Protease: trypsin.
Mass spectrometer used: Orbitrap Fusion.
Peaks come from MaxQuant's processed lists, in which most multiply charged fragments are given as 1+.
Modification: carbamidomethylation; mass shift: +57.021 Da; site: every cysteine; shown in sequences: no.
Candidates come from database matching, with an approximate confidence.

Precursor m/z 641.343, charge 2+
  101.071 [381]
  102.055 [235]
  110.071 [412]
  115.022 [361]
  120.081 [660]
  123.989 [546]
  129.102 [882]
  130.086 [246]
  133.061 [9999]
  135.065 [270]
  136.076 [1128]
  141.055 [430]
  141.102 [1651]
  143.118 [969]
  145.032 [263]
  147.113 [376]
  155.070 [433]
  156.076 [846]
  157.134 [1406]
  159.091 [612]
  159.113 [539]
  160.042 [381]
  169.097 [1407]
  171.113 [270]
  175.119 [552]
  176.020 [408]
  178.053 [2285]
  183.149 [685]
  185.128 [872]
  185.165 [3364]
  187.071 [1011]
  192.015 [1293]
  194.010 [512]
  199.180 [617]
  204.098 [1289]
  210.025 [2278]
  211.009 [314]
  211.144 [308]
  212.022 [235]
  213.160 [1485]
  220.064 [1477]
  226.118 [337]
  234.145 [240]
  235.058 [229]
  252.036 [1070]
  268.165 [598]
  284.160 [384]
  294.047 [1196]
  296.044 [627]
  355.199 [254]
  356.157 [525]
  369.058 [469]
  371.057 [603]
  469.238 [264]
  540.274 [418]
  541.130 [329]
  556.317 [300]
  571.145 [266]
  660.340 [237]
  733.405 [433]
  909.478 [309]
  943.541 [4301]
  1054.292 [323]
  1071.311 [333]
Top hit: ALSTLQQALAEH
P(correct): 0.90
Alternative assignments: none close
Explained intensity: 10%
Cleavages seen: 6 of 11
Observed mass: 1280.671 Da
Residues whose order the peaks leave open: A1-L2, S3-T4, L5-Q7, A10-E11
Matched peaks: 156.076 y1+, 356.157 y3+, 469.238 y4+, 540.274 y5+, 909.478 y8+, 185.128 b2+, 355.199 b4-H2O+, 157.134 a2+, 101.071 Imm-Q, 102.055 Imm-E, 110.071 Imm-H